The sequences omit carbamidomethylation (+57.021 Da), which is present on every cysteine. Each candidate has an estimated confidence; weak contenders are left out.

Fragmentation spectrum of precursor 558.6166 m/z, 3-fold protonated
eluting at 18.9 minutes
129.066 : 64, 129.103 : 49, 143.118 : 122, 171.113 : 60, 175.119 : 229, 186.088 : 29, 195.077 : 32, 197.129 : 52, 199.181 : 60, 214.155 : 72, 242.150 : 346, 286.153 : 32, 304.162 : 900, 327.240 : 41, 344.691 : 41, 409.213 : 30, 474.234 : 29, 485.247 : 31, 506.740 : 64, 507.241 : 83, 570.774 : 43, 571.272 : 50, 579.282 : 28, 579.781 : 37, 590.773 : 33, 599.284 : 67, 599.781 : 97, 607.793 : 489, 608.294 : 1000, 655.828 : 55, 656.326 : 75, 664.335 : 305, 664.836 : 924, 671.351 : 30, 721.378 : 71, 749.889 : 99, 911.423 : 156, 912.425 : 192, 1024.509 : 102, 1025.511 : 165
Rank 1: no confident match
Observed mass: 1672.828 Da

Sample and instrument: Sample details: material: dried whole insect powder. The protease used was trypsin. Mass spectrometer: Q Exactive HF.